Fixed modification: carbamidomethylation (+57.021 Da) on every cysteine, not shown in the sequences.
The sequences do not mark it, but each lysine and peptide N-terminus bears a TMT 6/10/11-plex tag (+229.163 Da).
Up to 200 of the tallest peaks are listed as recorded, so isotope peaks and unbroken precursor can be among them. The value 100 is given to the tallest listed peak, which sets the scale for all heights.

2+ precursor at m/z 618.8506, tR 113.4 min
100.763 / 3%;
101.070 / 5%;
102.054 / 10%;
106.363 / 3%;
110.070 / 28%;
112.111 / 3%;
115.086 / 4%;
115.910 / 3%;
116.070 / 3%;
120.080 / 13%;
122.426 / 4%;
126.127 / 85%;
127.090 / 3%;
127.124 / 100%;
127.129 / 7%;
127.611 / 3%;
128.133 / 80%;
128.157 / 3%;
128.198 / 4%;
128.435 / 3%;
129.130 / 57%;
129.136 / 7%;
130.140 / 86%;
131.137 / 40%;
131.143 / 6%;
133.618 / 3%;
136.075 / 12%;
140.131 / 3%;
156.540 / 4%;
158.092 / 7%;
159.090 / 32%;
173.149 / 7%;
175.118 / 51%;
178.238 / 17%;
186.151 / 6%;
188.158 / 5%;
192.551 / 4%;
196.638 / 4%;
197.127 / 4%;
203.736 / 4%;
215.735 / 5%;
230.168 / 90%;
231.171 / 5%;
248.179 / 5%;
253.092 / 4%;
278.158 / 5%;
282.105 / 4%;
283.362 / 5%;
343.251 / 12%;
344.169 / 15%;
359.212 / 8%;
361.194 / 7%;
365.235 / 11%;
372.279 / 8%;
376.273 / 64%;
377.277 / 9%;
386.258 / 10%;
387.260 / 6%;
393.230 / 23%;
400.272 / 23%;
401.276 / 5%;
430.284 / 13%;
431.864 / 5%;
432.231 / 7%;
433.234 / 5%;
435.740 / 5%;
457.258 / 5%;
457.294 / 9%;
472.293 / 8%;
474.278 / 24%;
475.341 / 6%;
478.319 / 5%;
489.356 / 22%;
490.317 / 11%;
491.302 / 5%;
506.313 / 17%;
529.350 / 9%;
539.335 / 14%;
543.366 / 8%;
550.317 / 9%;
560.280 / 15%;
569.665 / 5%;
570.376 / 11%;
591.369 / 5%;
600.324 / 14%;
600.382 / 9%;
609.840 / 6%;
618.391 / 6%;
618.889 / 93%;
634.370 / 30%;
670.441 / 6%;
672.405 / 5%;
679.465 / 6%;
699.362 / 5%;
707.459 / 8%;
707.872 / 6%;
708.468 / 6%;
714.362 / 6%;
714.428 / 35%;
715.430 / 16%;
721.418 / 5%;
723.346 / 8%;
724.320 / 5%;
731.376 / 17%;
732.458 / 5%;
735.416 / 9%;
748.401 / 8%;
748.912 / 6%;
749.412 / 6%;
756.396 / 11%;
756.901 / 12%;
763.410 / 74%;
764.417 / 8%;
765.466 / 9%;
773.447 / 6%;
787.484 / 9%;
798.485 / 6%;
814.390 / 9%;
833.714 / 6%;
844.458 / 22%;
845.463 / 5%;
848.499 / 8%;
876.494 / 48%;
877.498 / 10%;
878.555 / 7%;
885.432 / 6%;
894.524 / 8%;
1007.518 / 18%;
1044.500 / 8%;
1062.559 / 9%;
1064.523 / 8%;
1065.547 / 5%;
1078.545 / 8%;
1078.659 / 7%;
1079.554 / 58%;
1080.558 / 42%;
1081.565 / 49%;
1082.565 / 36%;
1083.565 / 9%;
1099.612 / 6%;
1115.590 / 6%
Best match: YIQELWR (prob. 99%)
PTMs: only the fixed ones
Monoisotopic mass: 1235.6865 Da
Mass error: +0.1 ppm
Intensity explained: 48%
Bond coverage: 6 of 6
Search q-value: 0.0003
Protein: Ribosomal protein L15 (FGF3, A0ABI7X0L6)
Location: 6-12
Species: Felis catus
Precursor neutral mass: 1235.687 Da
Order taken from the database: none
Annotation:
127.124,reporter ion
230.168,cleaved tag
130.140,reporter ion
126.127,reporter ion
128.133,reporter ion
763.410,b4+
129.130,reporter ion
175.118,y1+
876.494,b5+
131.137,reporter ion
159.090,imm W
634.370,b3+
474.278,y3+
393.230,b1+
844.458,y6+
506.313,b2+
731.376,y5+
344.169,y2-NH3+
136.075,imm Y
365.235,a1+
102.054,imm E
877.498,b5+ iso1
735.416,a4+
764.417,b4+ iso1
848.499,a5+
127.129,reporter ion
158.092,y1-NH3+
129.136,reporter ion
361.194,y2+
131.143,reporter ion
609.840,prec-H2O++
231.171,cleaved tag iso1
478.319,a2+
845.463,y6+ iso1
101.070,imm Q

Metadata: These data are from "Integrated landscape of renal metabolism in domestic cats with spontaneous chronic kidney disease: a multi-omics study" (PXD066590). The sample was taken from Felis catus. Sample details: material: kidney cortex. enzyme=trypsin. Data acquired on Orbitrap Fusion Lumos.